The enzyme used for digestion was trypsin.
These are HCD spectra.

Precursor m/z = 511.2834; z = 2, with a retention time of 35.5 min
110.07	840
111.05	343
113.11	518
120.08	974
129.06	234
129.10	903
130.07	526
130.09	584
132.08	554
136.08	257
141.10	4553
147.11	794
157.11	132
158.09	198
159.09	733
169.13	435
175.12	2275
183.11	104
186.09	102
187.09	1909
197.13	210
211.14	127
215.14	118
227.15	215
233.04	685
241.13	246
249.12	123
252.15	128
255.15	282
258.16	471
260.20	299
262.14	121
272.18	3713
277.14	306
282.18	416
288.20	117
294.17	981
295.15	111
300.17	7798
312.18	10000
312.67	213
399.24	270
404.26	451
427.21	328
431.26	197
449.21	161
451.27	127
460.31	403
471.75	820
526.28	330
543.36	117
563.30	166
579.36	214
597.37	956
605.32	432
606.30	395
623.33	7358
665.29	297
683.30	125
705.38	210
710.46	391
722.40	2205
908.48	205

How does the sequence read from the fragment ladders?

The precursor ion (m/z 511.2834, charge 2+) has a neutral mass of 1020.552 Da.

y series | from C-terminus | start H2O + H+ (19.018):
y1 175.12: +156.10 = R
y2 312.18: +137.06 = H
y3 427.21: +115.03 = D
y4 526.28: +99.07 = V
y5 623.33: +97.05 = P
y6 722.40: +99.07 = V
y7 908.48: +186.08 = W
From the final y ion to the whole peptide (MH+): 113.08 = L/I

The b-ion series, read from the N-terminus, with a start of 1.007 (one proton):
b2 300.17: +299.16 = a mass that would fit L/I + W
b3 399.24: +99.07 = V

Matched to IWVPVDHR, 1020.550 Da calc. The ladders do not distinguish L from I.

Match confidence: 99%
What each peak is: 175.12 y1+ +R, 312.18 y2+ +H, 427.21 y3+ +D, 526.28 y4+ +V, 623.33 y5+ +P, 722.40 y6+ +V, 908.48 y7+ +W, 300.17 b2+ +IW, 399.24 b3+ +V, 157.11 y1-H2O+, 158.09 y1-NH3+, 294.17 y2-H2O+, 295.15 y2-NH3+, 605.32 y5-H2O+, 606.30 y5-NH3+, 272.18 a2+, 169.13 int. VP-CO, 197.13 int. VP, 110.07 imm H, 159.09 imm W